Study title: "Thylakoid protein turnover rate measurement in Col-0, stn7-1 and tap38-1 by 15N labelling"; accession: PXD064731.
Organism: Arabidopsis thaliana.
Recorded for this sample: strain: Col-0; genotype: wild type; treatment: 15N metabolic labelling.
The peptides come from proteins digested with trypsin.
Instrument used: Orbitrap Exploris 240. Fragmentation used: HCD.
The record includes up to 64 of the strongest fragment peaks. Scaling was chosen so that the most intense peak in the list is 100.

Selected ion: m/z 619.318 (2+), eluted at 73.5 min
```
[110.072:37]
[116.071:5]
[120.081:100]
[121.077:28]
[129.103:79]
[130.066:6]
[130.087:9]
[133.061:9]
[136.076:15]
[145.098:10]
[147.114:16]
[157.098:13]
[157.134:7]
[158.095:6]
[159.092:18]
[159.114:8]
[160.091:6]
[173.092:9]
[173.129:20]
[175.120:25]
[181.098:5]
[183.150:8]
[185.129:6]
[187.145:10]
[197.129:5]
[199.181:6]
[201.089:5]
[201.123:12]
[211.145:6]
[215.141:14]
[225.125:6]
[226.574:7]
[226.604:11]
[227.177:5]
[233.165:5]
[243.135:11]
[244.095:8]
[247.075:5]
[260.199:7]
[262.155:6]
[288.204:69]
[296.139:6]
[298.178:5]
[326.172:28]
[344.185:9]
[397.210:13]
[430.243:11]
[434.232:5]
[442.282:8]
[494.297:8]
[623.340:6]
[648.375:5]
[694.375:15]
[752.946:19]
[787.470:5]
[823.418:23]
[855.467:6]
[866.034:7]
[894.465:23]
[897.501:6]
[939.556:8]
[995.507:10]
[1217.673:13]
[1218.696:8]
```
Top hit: (fo)-TLTAEAESFLK
Confidence: 0.90
Modifications: formylation on the N-terminus
Molecular formula: C55H88N12O20
Species: Arabidopsis thaliana
Neutral mass: 1236.621 Da
Assignments: y(1) = 147.114; y(2) = 260.199; y(4) = 494.297; y(5) = 623.340; y(6) = 694.375; y(7) = 823.418; y(8) = 894.465; y(9) = 995.507; b(2) = 243.135; b(3) = 344.185; y(1)-H2O = 129.103; y(1)-NH3 = 130.087; b(2)-H2O = 225.125; b(3)-H2O = 326.172; b(4)-H2O = 397.210; a(2) = 215.141; imm F = 120.081